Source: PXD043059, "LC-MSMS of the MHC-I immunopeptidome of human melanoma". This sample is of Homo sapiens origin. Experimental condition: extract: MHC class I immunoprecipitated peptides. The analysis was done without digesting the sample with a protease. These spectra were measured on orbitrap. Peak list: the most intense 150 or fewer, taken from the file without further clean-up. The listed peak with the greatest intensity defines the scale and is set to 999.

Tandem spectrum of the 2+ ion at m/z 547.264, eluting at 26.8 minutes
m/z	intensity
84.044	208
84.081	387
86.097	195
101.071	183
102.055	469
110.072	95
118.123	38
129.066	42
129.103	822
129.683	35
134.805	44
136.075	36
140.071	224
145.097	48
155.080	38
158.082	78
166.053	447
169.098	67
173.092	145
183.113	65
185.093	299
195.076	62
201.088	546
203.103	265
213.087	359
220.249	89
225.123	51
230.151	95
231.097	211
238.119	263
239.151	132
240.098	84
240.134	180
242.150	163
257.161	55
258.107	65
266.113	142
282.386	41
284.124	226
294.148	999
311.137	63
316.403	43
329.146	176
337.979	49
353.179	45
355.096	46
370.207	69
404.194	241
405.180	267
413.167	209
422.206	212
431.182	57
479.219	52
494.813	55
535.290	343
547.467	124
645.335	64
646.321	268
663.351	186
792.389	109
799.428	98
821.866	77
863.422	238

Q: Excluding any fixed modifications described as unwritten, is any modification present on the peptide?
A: Yes, it is modified: oxidation on M9.

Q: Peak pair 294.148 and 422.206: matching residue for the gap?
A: Between the peaks lies a gap of 128.058, matching glutamine (Q), for which the residue mass is 128.059.

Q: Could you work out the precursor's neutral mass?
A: 1092.513 Da, i.e. (m/z − 1.00728) × 2.

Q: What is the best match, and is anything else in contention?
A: ETAEQLQKM(ox)
Match probability: 99%
Not ruled out: n/a

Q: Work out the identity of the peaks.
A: 84.044 [imm E-H2O]; 84.081 [imm K-NH3]; 86.097 [imm L/I]; 101.071 [imm Q]; 102.055 [a1]; 145.097 [int(TA-CO)]; 155.080 [int(TA-H2O)]; 166.053 [y1]; 173.092 [int(TA)]; 201.088 [int(AE)]; 203.103 [a2]; 213.087 [b2-H2O]; 230.151 [y2-CH4SO]; 231.097 [b2]; 240.098 [int(EQ-H2O)]; 242.150 [int(QL)]; 257.161 [int(QK)]; 258.107 [int(EQ)]; 284.124 [b3-H2O]; 294.148 [y2]; 311.137 [int(AEQ-H2O)]; 329.146 [int(AEQ)]; 370.207 [int(QLQ)]; 404.194 [y3-H2O]; 405.180 [y3-NH3]; 413.167 [b4-H2O]; 422.206 [y3]; 431.182 [b4]; 535.290 [y4]; 646.321 [y5-NH3]; 663.351 [y5]; 792.389 [y6]; 799.428 [y7-CH4SO]; 863.422 [y7]

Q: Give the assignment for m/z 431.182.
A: Ion b4 is the peak at m/z 431.182: the first 4 residues (ETAE), charge 1+.